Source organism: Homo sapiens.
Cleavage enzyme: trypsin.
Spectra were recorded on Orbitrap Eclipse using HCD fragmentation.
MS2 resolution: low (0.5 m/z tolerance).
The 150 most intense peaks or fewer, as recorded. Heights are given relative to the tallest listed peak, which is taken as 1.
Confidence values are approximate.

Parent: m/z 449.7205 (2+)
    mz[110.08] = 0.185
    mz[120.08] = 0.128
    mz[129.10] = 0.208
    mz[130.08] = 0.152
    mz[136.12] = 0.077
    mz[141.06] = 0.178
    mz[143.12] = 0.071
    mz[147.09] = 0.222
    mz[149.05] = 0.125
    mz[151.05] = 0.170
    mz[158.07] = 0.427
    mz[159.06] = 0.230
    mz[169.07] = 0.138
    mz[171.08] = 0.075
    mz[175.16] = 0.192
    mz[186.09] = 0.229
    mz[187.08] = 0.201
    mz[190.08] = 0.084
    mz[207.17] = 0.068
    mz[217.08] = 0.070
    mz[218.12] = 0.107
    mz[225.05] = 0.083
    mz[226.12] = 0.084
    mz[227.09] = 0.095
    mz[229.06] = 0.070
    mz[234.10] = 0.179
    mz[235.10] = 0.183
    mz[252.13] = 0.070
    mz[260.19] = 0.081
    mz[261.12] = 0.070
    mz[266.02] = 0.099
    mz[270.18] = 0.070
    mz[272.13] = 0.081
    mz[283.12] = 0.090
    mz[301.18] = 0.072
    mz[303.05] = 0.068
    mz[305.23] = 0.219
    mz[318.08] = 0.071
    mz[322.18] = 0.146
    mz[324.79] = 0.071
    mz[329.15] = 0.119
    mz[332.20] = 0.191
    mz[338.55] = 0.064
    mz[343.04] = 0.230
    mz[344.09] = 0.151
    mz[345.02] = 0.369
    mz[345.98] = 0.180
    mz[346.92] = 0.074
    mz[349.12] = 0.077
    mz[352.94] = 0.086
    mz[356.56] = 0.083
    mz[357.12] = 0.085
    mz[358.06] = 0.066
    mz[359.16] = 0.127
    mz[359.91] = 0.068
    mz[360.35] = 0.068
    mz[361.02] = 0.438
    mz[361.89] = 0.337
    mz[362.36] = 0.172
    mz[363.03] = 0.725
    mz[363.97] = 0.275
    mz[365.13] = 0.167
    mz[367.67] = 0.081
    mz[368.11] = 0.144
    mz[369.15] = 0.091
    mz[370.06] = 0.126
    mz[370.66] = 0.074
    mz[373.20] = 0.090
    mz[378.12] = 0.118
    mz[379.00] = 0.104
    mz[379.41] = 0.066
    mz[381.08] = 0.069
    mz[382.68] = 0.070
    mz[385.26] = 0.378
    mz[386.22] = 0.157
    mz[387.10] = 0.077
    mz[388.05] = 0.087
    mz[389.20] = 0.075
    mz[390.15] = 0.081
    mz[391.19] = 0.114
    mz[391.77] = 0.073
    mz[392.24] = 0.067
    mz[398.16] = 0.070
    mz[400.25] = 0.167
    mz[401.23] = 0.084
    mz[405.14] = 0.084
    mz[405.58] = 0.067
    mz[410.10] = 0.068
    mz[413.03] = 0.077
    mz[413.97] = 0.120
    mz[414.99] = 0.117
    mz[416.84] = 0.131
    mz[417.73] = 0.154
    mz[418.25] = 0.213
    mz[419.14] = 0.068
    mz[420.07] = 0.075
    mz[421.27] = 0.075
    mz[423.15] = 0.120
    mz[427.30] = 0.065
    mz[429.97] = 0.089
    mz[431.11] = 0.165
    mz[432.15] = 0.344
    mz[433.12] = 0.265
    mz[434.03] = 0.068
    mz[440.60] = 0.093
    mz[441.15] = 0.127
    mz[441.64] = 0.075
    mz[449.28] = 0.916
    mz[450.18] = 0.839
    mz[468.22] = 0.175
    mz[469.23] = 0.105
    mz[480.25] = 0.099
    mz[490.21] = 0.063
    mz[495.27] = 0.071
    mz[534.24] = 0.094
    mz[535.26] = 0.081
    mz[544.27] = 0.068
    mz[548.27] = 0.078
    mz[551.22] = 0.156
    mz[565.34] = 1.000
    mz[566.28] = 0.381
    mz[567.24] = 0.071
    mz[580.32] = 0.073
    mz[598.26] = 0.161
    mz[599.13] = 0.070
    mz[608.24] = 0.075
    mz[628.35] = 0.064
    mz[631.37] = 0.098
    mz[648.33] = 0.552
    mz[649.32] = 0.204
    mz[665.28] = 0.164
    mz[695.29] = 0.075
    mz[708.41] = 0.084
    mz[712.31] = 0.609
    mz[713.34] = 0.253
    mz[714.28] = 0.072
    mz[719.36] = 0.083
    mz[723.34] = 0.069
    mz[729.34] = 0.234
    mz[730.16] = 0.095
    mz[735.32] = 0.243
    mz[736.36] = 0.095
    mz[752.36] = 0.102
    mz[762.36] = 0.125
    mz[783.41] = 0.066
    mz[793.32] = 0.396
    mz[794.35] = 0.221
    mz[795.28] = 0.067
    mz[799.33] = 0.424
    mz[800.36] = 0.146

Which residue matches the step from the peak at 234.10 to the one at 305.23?
Here the gap is 71.13, a match for alanine (A) with its residue mass of 71.04.

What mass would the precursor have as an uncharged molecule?
The expression (m/z − 1.00728) × 2 evaluates to 897.426 Da.

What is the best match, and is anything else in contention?
VSM[Oxidation]PYASK
Estimated probability: 99%
Lower-ranked matches: nothing close

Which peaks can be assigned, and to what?
129.10 is y1-18, 136.12 is Imm-Y, 147.09 is y1, 169.07 is b2-18, 217.08 is y2-17, 234.10 is y2, 305.23 is y3, 431.11 is b4, 440.60 is prec-18^2, 468.22 is y4, 548.27 is y5-17, 565.34 is y5, 566.28 is y5 M+1, 665.28 is b6, 695.29 is y6-17, 712.31 is y6, 713.34 is y6 M+1, 752.36 is b7, 799.33 is y7, 800.36 is y7 M+1

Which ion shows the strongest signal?
Ion: y5. m/z: 565.34. Corresponds to the last 5 residues (PYASK), charge 1+.

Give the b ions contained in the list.
b4, b6 and b7.